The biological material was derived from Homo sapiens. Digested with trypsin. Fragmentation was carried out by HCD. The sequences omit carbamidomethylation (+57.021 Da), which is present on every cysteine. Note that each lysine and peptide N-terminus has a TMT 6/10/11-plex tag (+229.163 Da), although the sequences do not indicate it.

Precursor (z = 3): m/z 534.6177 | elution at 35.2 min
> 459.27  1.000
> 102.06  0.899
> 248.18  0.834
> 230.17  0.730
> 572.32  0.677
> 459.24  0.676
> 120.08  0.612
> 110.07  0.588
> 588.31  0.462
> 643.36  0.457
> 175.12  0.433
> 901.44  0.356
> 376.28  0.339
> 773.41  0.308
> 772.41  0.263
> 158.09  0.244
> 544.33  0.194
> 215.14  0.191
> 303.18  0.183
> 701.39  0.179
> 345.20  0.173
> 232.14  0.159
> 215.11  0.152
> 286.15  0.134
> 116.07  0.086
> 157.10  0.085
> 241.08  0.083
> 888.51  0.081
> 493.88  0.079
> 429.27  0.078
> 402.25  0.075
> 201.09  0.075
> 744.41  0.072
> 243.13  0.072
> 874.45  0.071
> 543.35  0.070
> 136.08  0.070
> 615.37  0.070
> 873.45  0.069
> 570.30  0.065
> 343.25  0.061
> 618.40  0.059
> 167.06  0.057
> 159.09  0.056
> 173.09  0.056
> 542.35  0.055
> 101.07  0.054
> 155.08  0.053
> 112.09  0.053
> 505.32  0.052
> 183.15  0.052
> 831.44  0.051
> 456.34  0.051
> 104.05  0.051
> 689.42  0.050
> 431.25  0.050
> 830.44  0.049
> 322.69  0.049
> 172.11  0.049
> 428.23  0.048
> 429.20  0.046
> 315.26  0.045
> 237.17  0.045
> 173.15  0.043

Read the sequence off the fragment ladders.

Since the precursor at m/z 534.6177 has charge 3+, its neutral mass is 1600.831 Da.

y-ion ladder, read starting at the C-terminus, from H2O plus a proton (19.018):
y1 175.12: +156.10 = R
y2 232.14: +57.02 = G
y3 303.18: +71.04 = A
y4 402.25: +99.07 = V
y5 459.27: +57.02 = G
y6 588.31: +129.04 = E
y7 701.39: +113.08 = L/I
y8 830.44: +129.05 = E
Gap between the last y ion and the whole peptide (MH+): 771.40 = a gap that this step does not resolve

With a proton (1.007) as the starting point, the b ladder from the N-terminus reads:
b1 345.20: +344.19 = D with the terminal +229.16
b2 459.24: +114.04 = N
b3 572.32: +113.08 = L/I
b4 643.36: +71.04 = A
b5 772.41: +129.05 = E
b6 901.44: +129.03 = E

The peptide that matches is DNLAEELEGVAGR, with a calculated mass of 1600.826 Da. These steps cannot tell L from I.

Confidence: confident
Matched peaks: immonium E (102.06), immonium R-NH3 (112.09), GV internal (157.10), y1-NH3 (158.09), AE-CO internal (173.09), y1 (175.12), AE internal (201.09), y2-NH3 (215.11), EL-CO internal (215.14), whole tag (230.17), y2 (232.14), EL internal (243.13), y3-NH3 (286.15), y3 (303.18), b1 (345.20), y4 (402.25), ELEG internal (429.20), a2 (431.25), b2 (459.24), y5 (459.27), a3 (544.33), y6-H2O (570.30), b3 (572.32), y6 (588.31), a4 (615.37), b4 (643.36), y7 (701.39), a5 (744.41), b5 (772.41), y8 (830.44), y8 iso1 (831.44), a6 (873.45), a6 iso1 (874.45), b6 (901.44)